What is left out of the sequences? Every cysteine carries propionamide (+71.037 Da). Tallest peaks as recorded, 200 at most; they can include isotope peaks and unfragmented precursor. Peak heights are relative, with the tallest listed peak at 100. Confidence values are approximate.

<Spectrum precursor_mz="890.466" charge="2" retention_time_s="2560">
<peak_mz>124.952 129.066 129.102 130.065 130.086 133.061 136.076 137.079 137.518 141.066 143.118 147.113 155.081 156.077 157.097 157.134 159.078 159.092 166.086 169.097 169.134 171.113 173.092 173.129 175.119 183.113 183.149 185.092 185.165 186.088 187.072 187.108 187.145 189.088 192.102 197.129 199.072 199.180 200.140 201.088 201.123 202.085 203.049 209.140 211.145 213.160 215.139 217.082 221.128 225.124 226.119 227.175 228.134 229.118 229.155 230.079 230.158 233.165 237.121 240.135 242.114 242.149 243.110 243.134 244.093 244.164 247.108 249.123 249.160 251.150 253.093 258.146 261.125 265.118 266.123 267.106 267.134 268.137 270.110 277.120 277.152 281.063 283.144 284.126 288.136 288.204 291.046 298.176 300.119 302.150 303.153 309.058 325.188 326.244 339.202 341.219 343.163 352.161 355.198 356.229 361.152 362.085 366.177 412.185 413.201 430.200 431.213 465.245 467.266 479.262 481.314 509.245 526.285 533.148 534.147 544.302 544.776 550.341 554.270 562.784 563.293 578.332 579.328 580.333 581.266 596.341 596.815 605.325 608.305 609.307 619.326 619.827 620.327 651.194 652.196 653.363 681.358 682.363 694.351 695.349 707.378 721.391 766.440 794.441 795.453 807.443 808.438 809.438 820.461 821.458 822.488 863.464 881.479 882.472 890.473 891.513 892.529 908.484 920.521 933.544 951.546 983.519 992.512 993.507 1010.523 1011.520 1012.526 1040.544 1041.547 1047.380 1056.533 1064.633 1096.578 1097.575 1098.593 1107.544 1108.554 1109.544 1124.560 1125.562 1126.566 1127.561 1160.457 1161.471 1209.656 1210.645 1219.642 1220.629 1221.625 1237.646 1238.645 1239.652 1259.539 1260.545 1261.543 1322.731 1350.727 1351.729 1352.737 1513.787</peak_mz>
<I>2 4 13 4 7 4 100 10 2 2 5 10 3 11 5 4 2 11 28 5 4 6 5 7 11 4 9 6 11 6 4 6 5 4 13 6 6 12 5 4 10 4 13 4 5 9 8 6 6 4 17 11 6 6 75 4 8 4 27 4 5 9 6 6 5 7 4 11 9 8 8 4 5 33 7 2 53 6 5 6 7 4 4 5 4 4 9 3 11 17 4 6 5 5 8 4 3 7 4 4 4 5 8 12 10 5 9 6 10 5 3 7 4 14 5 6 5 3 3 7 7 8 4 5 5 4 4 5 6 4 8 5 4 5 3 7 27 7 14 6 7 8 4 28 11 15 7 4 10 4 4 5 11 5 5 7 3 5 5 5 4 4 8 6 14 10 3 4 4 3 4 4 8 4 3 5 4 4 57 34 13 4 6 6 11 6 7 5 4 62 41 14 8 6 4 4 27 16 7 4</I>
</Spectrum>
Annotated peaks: 166.086 is y1+, 267.134 is y2+, 430.200 is y3+, 217.082 is b2+, 431.213 is b4+, 544.302 is b5+, 681.358 is b6+, 794.441 is b7+, 881.479 is b8+, 1010.523 is b9+, 1124.560 is b10+, 562.784 is b10++, 1237.646 is b11+, 619.326 is b11++, 1350.727 is b12+, 1513.787 is b13+, 249.123 is y2-H2O+, 412.185 is y3-H2O+, 199.072 is b2-H2O+, 300.119 is b3-H2O+, 413.201 is b4-H2O+, 526.285 is b5-H2O+, 863.464 is b8-H2O+, 992.512 is b9-H2O+, 1107.544 is b10-NH3+, 554.270 is b10-NH3++, 1219.642 is b11-H2O+, 1220.629 is b11-NH3+, 189.088 is a2+, 653.363 is a6+, 1209.656 is a11+, 1322.731 is a12+, 173.129 is internal-LS-CO, 183.113 is internal-LS-H2O, 187.145 is internal-TI-CO, 197.129 is internal-TI-H2O, 199.180 is internal-IL-CO, 200.140 is internal-NL-CO, 201.123 is internal-LS, 215.139 is internal-TI, 227.175 is internal-IL, 228.134 is internal-NL, 244.093 is internal-EN, 247.108 is internal-YT-H2O, 251.150 is internal-LH, 265.118 is internal-YT, 341.219 is internal-NLL, 136.076 is imm Y, 137.079 is imm Y iso1, 266.123 is internal-YT iso1, 268.137 is y2+ iso1, 619.827 is b11++ iso1, 620.327 is b11++ iso2, 682.363 is b6+ iso1, 993.507 is b9-H2O+ iso1, 1011.520 is b9+ iso1, 1012.526 is b9+ iso2, 1108.554 is b10-NH3+ iso1, 1125.562 is b10+ iso1, 1126.566 is b10+ iso2, 1127.561 is b10+ iso3, 1221.625 is b11-NH3+ iso1, 1238.645 is b11+ iso1, 1239.652 is b11+ iso2, 1351.729 is b12+ iso1, 1352.737 is b12+ iso2
Likeliest peptide: DTTILHLSENLLYTF (high)
PTMs: none
Elemental formula: C82H126N18O26
Share of listed intensity explained: 50%
Source protein: Platelet glycoprotein Ib alpha chain (GP1BA, P07359)
Neutral mass: 1778.917 Da
Cleavage: one end was not made by the enzyme
Order not shown by the fragments: D1-T2, T3-I4

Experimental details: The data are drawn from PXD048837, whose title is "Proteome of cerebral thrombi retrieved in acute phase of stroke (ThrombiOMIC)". The origin of the sample is Homo sapiens. Sample conditions: material: cerebral thrombus; clinical group: acute ischemic stroke with large vessel occlusion; treatment: mechanical thrombectomy; extract: gel portion 130-40 kDa, in-gel tryptic digest. Protease for the digest: trypsin. Which instrument and fragmentation? Q Exactive and HCD.